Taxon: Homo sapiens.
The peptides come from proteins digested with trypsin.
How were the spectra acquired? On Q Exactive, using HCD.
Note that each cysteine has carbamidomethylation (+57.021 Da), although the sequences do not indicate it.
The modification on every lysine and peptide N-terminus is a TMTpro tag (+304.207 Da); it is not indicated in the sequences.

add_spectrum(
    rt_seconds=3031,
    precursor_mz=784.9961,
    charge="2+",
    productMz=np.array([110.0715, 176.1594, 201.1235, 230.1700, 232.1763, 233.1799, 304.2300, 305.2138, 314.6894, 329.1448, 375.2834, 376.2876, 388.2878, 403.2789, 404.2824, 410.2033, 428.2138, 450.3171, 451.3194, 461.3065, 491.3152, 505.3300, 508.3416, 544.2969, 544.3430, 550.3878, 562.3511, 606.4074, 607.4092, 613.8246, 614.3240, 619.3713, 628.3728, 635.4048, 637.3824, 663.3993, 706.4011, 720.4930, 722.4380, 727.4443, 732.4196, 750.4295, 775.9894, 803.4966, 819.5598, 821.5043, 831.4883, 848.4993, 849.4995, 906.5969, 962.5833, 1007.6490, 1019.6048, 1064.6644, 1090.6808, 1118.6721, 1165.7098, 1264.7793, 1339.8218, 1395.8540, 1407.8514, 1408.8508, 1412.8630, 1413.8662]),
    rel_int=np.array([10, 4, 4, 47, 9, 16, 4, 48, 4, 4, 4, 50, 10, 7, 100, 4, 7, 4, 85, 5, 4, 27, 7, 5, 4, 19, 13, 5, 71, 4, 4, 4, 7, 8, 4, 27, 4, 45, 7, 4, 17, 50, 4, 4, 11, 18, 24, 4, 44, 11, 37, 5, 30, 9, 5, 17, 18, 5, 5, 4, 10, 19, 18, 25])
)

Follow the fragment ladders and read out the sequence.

The uncharged mass of the precursor at m/z 784.9961 (2+) is 1567.978 Da.

Stepping through the y ions from the C-terminus, beginning from water plus a proton (19.018):
y1 451.3194: +432.3016 = K(+304.21)
y2 550.3878: +99.0684 = V
y3 607.4092: +57.0214 = G
y4 720.4930: +113.0838 = L/I
y5 819.5598: +99.0668 = V
y6 906.5969: +87.0371 = S
y7 1007.6490: +101.0521 = T
y8 1064.6644: +57.0154 = G
y9 1165.7098: +101.0454 = T
Remainder from the last y ion to MH+: 403.28 = V with the terminal +304.21

The b series is read from the N-terminus and starts from a proton (1.007):
b1 404.2824: +403.2751 = V with the terminal +304.21
b2 505.3300: +101.0476 = T
b3 562.3511: +57.0211 = G
b4 663.3993: +101.0482 = T
b5 750.4295: +87.0302 = S
b6 849.4995: +99.0700 = V
b7 962.5833: +113.0838 = L/I
b8 1019.6048: +57.0215 = G
b9 1118.6721: +99.0673 = V
MH+ minus water minus the last b ion: 432.30 = K(+304.21)

Match = VTGTSVLGVK, mass (calc.) = 1567.979 Da. Note that the steps do not separate L from I.

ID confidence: 99%
Assigned peaks: 305.2138 (tag ion), 376.2876 (a1), 404.2824 (b1), 451.3194 (y1), 505.3300 (b2), 544.3430 (b3-H2O), 550.3878 (y2), 562.3511 (b3), 607.4092 (y3), 635.4048 (a4), 663.3993 (b4), 720.4930 (y4), 722.4380 (a5), 732.4196 (b5-H2O), 750.4295 (b5), 775.9894 (prec-H2O^2+), 819.5598 (y5), 821.5043 (a6), 831.4883 (b6-H2O), 849.4995 (b6), 906.5969 (y6), 962.5833 (b7), 1007.6490 (y7), 1019.6048 (b8), 1064.6644 (y8), 1090.6808 (a9), 1118.6721 (b9), 1165.7098 (y9)